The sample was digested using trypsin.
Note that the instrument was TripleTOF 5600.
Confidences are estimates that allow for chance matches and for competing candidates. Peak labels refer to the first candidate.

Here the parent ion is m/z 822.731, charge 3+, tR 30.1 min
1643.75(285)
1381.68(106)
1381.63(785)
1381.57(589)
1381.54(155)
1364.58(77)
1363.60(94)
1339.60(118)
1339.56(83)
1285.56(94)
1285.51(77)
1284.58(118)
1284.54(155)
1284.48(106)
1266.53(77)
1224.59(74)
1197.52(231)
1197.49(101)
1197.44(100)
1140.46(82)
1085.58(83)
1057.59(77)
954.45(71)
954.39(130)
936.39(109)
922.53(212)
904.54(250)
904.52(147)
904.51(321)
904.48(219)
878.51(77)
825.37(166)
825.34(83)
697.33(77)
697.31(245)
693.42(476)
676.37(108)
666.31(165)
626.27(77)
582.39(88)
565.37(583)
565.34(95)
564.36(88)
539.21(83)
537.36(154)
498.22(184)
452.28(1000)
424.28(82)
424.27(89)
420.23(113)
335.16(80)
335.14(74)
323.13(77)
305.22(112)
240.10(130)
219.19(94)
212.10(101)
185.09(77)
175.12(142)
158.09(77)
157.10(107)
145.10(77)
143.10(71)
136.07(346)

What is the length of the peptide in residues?
A total of 18 residues.

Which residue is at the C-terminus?
That is arginine (R).

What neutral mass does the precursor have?
2465.171 Da, the result of (m/z minus 1.00728) times 3.

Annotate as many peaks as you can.
- 175.12: y1
- 498.22: y3
- 626.27: y4
- 697.31: y5
- 825.37: y6
- 954.39: y7
- 1140.46: y9
- 1197.49: y10
- 1284.54: y11
- 1381.57: y12
- 452.28: b1
- 565.37: b2
- 693.42: b3
- 922.53: b5
- 1085.58: b6
- 158.09: y1-NH3
- 936.39: y7-H2O
- 1266.53: y11-H2O
- 1364.58: y12-NH3
- 904.52: b5-H2O
- 424.28: a1
- 537.36: a2
- 1057.59: a6
- 157.10: int(PS-CO)
- 185.09: int(PS)
- 136.07: immonium Y

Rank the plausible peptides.
[+304.2054]-FIQQTYPSGGEEQAQYC[+57.0215]R
Confidence: 99%